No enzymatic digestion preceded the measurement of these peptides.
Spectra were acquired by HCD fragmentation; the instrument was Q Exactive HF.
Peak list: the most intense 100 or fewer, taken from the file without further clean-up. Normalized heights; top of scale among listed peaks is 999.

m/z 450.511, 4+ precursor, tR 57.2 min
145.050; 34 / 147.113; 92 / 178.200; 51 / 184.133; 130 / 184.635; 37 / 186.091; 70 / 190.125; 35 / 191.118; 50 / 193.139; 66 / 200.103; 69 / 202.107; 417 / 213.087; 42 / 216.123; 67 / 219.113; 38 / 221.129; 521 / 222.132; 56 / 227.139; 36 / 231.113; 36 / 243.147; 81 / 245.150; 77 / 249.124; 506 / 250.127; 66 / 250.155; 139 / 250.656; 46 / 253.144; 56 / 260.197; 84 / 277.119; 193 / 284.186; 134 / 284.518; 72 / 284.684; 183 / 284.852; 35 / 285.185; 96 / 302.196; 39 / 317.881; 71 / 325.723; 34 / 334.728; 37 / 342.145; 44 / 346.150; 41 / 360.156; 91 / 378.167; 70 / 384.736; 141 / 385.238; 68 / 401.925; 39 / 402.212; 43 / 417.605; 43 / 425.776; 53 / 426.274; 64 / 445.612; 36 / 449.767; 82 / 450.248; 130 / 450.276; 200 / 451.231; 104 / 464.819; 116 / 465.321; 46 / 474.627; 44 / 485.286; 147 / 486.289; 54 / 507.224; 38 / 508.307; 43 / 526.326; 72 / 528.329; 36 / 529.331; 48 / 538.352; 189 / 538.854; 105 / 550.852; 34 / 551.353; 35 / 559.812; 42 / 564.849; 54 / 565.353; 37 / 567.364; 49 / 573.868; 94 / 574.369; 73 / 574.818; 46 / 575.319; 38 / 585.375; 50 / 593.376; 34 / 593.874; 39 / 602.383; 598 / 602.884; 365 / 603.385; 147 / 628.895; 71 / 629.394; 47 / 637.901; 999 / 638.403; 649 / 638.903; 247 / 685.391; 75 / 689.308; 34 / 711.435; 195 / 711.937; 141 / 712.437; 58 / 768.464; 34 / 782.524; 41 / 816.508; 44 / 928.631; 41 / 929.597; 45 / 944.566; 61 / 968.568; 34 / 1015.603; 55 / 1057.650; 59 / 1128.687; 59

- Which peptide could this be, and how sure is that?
  * FETFAGAFTKRGLLLK (almost certain)

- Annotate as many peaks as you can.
  637.901: y12^2; 638.403: y12^2 M+1; 602.383: y11^2; 249.124: a2; 602.884: y11^2 M+1; 638.903: y12^2 M+2; 711.435: y13^2; 277.119: b2; 538.352: y9^2; 603.385: y11^2 M+2; 711.937: y13^2 M+1; 464.819: y8^2; 538.854: y9^2 M+1; 573.868: y10^2; 147.113: y1; 360.156: b3-H2O; 260.197: y2; 574.369: y10^2 M+1; 628.895: y12-H2O^2; 378.167: b3; 200.103: AGA internal; 250.127: a2 M+1; 712.437: y13^2 M+2; 191.118: FA-CO internal; 629.394: y12-H2O^2 M+1; 465.321: y8^2 M+1; 474.627: y13^3; 508.307: y14^3; 928.631: y8; 401.925: y11^3; 593.874: y11-NH3^2; 507.224: b4-H2O; 219.113: FA internal; 593.376: y11-H2O^2

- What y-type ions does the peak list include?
  y1, y2, y8, y9, y10, y11, y12, y13 and y14.

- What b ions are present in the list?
  b2 and b3.

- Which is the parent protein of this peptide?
  Uncharacterized protein (LOC112286609, A9SL09), residues 85 to 100; it is shared, with other genes numbering 2.